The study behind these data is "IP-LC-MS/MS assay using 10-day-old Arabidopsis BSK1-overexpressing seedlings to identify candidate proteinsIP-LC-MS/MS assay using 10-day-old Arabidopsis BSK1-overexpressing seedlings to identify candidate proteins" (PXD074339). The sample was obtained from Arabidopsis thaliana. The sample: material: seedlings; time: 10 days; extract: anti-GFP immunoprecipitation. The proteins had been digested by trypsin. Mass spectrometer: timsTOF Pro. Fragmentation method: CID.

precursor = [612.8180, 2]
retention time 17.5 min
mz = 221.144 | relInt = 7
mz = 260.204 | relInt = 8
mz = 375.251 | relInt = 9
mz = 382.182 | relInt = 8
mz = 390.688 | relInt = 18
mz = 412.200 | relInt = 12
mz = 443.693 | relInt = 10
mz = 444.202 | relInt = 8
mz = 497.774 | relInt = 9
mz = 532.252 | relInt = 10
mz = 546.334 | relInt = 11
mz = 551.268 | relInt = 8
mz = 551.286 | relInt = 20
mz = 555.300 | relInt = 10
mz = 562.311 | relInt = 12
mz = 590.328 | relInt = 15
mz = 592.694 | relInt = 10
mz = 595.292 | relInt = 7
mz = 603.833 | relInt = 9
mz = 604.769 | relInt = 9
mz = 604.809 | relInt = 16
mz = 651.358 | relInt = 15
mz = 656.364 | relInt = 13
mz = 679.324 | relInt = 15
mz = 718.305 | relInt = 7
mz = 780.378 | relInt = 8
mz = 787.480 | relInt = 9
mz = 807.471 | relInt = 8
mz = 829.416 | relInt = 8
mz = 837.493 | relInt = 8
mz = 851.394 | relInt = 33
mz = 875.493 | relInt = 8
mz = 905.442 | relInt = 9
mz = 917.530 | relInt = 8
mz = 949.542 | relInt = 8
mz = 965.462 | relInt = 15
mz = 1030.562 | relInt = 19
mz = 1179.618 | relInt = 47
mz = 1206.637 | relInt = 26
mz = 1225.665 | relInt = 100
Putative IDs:
  (cam)-HNEIQTANIK	possible
  H(cam)NEIQTANIK	unlikely
The site of the modification is ambiguous.
Observed mass: 1223.621 Da
Peaks accounted for, taking the likeliest candidate:
mz = 221.144 | relInt = 7 | id = unassigned
mz = 260.204 | relInt = 8 | id = y2
mz = 375.251 | relInt = 9 | id = unassigned
mz = 382.182 | relInt = 8 | id = b6-NH3^2
mz = 390.688 | relInt = 18 | id = b6^2
mz = 412.200 | relInt = 12 | id = unassigned
mz = 443.693 | relInt = 10 | id = unassigned
mz = 444.202 | relInt = 8 | id = unassigned
mz = 497.774 | relInt = 9 | id = unassigned
mz = 532.252 | relInt = 10 | id = unassigned
mz = 546.334 | relInt = 11 | id = y5
mz = 551.268 | relInt = 8 | id = b4
mz = 551.286 | relInt = 20 | id = unassigned
mz = 555.300 | relInt = 10 | id = unassigned
mz = 562.311 | relInt = 12 | id = unassigned
mz = 590.328 | relInt = 15 | id = unassigned
mz = 592.694 | relInt = 10 | id = unassigned
mz = 595.292 | relInt = 7 | id = unassigned
mz = 603.833 | relInt = 9 | id = precursor-H2O^2
mz = 604.769 | relInt = 9 | id = unassigned
mz = 604.809 | relInt = 16 | id = unassigned
mz = 651.358 | relInt = 15 | id = unassigned
mz = 656.364 | relInt = 13 | id = unassigned
mz = 679.324 | relInt = 15 | id = b5
mz = 718.305 | relInt = 7 | id = unassigned
mz = 780.378 | relInt = 8 | id = b6
mz = 787.480 | relInt = 9 | id = y7
mz = 807.471 | relInt = 8 | id = unassigned
mz = 829.416 | relInt = 8 | id = unassigned
mz = 837.493 | relInt = 8 | id = unassigned
mz = 851.394 | relInt = 33 | id = unassigned
mz = 875.493 | relInt = 8 | id = unassigned
mz = 905.442 | relInt = 9 | id = unassigned
mz = 917.530 | relInt = 8 | id = unassigned
mz = 949.542 | relInt = 8 | id = unassigned
mz = 965.462 | relInt = 15 | id = b8
mz = 1030.562 | relInt = 19 | id = y9
mz = 1179.618 | relInt = 47 | id = unassigned
mz = 1206.637 | relInt = 26 | id = unassigned
mz = 1225.665 | relInt = 100 | id = unassigned